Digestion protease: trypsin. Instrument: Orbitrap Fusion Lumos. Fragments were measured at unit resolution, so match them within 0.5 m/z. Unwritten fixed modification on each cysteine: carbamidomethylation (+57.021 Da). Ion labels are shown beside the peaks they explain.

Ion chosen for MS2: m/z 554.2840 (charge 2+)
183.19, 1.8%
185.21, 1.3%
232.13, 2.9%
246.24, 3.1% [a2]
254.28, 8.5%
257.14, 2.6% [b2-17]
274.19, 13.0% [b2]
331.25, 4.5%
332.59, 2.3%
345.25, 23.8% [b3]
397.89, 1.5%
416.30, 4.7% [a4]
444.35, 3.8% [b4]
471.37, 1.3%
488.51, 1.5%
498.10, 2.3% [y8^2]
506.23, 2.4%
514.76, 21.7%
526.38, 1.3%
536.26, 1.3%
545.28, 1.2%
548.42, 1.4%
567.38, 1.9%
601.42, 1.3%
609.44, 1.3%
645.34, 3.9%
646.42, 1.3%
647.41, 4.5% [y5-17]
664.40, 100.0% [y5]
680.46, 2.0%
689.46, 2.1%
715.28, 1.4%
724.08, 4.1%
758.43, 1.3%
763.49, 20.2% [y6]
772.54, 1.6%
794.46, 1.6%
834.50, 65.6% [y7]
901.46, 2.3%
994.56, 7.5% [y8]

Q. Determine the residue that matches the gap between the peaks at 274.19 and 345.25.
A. Subtraction gives 71.06, which matches the residue mass of alanine (A) (71.04).

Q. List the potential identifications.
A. LCAVPTQYR
Estimated probability: 0.99

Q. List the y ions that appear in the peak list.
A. y5, y6, y7 and y8.